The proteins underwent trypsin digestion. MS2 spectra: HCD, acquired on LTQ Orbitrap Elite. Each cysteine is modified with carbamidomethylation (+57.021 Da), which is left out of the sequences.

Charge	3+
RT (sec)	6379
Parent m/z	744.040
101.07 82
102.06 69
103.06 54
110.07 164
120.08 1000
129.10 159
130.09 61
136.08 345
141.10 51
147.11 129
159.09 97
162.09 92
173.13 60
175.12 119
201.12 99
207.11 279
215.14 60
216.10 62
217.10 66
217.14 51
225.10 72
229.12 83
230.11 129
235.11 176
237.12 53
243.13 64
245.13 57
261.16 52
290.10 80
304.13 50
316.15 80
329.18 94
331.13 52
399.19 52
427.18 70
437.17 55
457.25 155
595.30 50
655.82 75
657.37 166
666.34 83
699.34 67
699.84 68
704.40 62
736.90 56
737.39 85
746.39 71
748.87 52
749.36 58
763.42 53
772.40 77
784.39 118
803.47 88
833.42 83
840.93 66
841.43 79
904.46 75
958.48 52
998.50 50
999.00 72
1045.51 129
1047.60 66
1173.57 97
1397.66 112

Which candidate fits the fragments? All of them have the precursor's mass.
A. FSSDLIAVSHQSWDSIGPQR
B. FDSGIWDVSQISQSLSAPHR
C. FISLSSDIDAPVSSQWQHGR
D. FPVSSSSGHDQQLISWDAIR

A fits best. Looking at matched b and y ions, we get 17 for A, 1 for B, 2 for C and 2 for D.

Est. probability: 0.99
Explained peaks: 101.07 is immonium Q; 110.07 is immonium H; 120.08 is immonium F; 159.09 is immonium W; 173.13 is int SI-CO; 175.12 is y1; 201.12 is int SI; 207.11 is a2; 216.10 is int QS; 217.10 is b2-H2O; 225.10 is int SH; 229.12 is int DL; 235.11 is b2; 290.10 is int SSD; 304.13 is b3-H2O; 316.15 is int SDL; 329.18 is y6++; 437.17 is b4; 457.25 is y4; 655.82 is y11++; 657.37 is y6; 699.34 is y12++; 699.84 is y12++ iso1; 748.87 is y13++; 772.40 is y7; 784.39 is y14++; 840.93 is y15++; 841.43 is y15++ iso1; 958.48 is y8; 998.50 is y18++; 999.00 is y18++ iso1; 1045.51 is y9; 1173.57 is y10; 1397.66 is y12